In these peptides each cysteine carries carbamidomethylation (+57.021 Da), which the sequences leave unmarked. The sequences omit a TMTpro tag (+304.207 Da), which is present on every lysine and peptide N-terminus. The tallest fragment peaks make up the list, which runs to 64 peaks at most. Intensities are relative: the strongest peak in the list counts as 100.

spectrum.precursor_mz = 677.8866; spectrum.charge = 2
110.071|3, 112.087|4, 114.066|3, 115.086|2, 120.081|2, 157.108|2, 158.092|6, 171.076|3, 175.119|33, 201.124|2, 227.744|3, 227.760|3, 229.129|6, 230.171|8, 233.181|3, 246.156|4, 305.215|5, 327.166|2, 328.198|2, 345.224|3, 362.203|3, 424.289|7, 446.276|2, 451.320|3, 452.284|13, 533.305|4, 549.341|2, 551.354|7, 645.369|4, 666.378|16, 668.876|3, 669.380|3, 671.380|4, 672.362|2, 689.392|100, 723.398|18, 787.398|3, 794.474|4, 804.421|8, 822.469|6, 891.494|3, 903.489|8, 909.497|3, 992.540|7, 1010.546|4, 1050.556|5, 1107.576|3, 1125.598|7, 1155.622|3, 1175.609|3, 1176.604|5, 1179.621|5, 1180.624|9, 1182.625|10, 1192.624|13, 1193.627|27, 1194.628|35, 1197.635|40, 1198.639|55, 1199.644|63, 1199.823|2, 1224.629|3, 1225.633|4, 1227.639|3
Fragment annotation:
175.119: y1 +R
246.156: y2 +A
345.224: y3 +V
446.276: y4 +T
533.305: y5 +S
689.392: y7 +GV
804.421: y8 +D
903.489: y9 +V
452.284: b1 +F
551.354: b2 +V
666.378: b3 +D
723.398: b4 +G
822.469: b5 +V
909.497: b6 +S
1010.546: b7 +T
157.108: y1-H2O
158.092: y1-NH3
229.129: y2-NH3
328.198: y3-NH3
671.380: y7-H2O
672.362: y7-NH3
787.398: y8-NH3
891.494: b6-H2O
992.540: b7-H2O
424.289: a1
794.474: a5
668.876: precursor-H2O 2+
669.380: precursor-NH3 2+
201.124: int(TV)
112.087: imm(R-NH3)
120.081: imm(F)
305.215: intact tag
Plausible peptides:
1. FVDGVSTVAR (prob. 0.99)
Mods: only the fixed ones
Theoretical neutral mass: 1353.7577 Da
From protein: Structural maintenance of chromosomes protein 2 (SMC2, O95347)
Taxon: Homo sapiens

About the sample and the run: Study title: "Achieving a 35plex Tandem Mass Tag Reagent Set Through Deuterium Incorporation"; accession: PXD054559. The sample is from Homo sapiens. Experimental condition: material: cells. Proteins were digested with trypsin. MS/MS fragmentation: HCD.